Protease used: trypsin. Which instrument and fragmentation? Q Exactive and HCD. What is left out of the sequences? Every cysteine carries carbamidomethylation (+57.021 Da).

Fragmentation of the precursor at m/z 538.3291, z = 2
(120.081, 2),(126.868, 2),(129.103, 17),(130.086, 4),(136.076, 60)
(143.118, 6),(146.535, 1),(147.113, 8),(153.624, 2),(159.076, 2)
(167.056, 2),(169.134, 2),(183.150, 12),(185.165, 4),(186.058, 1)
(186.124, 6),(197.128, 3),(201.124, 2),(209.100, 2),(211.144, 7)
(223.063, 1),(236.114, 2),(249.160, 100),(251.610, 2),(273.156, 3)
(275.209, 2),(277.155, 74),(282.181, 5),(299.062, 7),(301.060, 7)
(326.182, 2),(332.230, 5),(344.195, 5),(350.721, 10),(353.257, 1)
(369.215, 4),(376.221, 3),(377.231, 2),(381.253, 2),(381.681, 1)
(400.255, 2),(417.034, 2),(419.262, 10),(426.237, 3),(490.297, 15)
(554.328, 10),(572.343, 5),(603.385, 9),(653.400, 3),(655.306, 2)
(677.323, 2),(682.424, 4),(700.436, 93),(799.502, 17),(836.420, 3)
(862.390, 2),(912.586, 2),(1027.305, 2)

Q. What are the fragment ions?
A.
m/z 147.113: y1 +K
m/z 275.209: y2 +K
m/z 332.230: y3 +G
m/z 419.262: y4 +S
m/z 490.297: y5 +A
m/z 603.385: y6 +L
m/z 700.436: y7 +P
m/z 350.721: y7^2
m/z 799.502: y8 +V
m/z 400.255: y8^2
m/z 912.586: y9 +L
m/z 277.155: b2 +YL
m/z 376.221: b3 +V
m/z 129.103: y1-H2O
m/z 130.086: y1-NH3
m/z 682.424: y7-H2O
m/z 249.160: a2
m/z 159.076: int AS
m/z 169.134: int VP-CO
m/z 183.150: int PL-CO
m/z 186.124: int GK
m/z 197.128: int VP
m/z 211.144: int PL
m/z 273.156: int SGK
m/z 282.181: int PLA
m/z 344.195: int ASGK
m/z 369.215: int PLAS
m/z 381.253: int VPLA
m/z 426.237: int PLASG
m/z 554.328: int PLASGK
m/z 136.076: immonium Y

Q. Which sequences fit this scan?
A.
1) YLVPLASGKK | very high, 99%

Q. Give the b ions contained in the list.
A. b2 and b3.

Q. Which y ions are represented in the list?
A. y1, y2, y3, y4, y5, y6, y7, y8 and y9.

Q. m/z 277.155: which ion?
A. m/z 277.155 is labelled b2, which refers to the first 2 residues (YL), charge 1+.

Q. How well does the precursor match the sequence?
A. The calculated value is m/z 538.3291, and the resulting error is -0.1 ppm.